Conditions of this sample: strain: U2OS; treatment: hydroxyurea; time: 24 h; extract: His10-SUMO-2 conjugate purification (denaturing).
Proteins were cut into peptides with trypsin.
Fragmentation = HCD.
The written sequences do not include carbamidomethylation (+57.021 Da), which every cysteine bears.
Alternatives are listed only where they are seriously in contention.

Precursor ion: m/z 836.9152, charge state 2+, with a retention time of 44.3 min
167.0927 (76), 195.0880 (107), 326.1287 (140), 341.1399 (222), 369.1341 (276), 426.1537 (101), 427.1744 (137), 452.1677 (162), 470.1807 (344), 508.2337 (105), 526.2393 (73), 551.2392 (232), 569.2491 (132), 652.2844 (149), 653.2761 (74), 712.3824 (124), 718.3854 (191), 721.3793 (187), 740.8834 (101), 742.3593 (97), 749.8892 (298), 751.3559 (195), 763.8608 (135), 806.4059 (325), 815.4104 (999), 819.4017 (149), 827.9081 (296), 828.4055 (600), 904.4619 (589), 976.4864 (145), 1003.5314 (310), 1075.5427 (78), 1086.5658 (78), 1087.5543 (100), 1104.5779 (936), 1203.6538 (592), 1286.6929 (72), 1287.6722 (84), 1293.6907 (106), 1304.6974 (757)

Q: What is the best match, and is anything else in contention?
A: (carb)-MGHTVTVWNRTAEK (confident)

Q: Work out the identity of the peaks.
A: {"int(GH-CO)": 167.0927, "int(GH)": 195.0880, "a3+": 341.1399, "b3+": 369.1341, "b4-H2O+": 452.1677, "b4+": 470.1807, "b9-H2O++": 526.2393, "b5-H2O+": 551.2392, "b5+": 569.2491, "b6-H2O+": 652.2844, "y6+": 718.3854, "y12++": 721.3793, "y13-H2O++": 740.8834, "y13++": 749.8892, "b7-H2O+": 751.3559, "b13++": 763.8608, "precursor-H2O++": 827.9081, "precursor-NH3++": 828.4055, "y7+": 904.4619, "y8+": 1003.5314, "y9-H2O+": 1086.5658, "y9-NH3+": 1087.5543, "y9+": 1104.5779, "y10+": 1203.6538, "y11-H2O+": 1286.6929, "y11-NH3+": 1287.6722, "y11+": 1304.6974}

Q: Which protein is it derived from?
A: Cytokine-like nuclear factor N-PAC (GLYR1, Q49A26), residues 289 to 302.

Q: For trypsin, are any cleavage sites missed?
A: 1 missed, following R10.